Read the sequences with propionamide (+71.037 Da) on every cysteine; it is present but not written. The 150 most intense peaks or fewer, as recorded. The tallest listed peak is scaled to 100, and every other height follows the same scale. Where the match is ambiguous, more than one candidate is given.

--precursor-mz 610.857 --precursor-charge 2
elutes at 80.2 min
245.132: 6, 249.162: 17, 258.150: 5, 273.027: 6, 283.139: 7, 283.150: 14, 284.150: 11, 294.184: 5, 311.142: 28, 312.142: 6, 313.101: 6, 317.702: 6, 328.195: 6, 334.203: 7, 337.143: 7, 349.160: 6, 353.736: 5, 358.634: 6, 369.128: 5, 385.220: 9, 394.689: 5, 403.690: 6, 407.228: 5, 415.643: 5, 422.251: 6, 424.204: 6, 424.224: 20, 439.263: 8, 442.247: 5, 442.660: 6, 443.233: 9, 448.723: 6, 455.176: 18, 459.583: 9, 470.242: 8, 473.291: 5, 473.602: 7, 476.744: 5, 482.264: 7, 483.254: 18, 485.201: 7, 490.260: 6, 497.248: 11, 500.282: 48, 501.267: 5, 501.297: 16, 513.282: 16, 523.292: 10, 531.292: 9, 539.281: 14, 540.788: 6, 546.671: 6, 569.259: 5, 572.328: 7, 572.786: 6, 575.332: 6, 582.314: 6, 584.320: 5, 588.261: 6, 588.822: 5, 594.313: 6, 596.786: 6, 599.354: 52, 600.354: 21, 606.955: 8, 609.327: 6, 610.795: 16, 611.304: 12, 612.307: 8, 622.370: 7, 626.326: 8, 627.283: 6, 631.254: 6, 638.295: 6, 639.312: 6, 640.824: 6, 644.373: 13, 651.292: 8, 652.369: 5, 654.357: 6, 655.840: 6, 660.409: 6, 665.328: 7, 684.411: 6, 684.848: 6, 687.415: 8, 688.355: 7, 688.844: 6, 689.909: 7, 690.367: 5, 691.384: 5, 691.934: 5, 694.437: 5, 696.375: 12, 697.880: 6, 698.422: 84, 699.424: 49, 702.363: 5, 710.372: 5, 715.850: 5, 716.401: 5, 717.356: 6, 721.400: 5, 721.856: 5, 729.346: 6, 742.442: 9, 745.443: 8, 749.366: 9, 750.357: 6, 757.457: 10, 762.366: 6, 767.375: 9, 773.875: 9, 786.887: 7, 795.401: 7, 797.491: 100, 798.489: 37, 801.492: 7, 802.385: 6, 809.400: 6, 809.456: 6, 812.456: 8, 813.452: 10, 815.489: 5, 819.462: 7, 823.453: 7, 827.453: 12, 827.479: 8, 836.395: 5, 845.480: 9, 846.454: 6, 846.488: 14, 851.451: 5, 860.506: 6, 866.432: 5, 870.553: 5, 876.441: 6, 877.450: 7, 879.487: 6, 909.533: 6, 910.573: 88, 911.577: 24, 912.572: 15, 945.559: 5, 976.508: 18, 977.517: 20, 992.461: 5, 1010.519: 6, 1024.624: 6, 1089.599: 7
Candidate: FYIVVVPIDR [0.99]
Elemental formula: C60H93N13O14 | Calculated monoisotopic mass: 1219.6965 Da | Explained intensity: 40% | Bond coverage: 5 of 9 | Taxon: Homo sapiens
Fragment annotation:
500.282	y4
599.354	y5
698.422	y6
797.491	y7
910.573	y8
311.142	b2
424.224	b3
523.292	b4
622.370	b5
385.220	y3-H2O
483.254	y4-NH3
283.150	a2
312.142	b2 13C
600.354	y5 13C
699.424	y6 13C
798.489	y7 13C
911.577	y8 13C
912.572	y8 13C2

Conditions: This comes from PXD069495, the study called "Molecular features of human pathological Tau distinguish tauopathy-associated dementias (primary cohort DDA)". Biological source: Homo sapiens. Recorded for this sample: material: cerebral cortex; clinical group: chronic traumatic encephalopathy; extract: sarkosyl-insoluble fraction. The peptides come from proteins digested with trypsin. Instrument of acquisition: timsTOF Pro.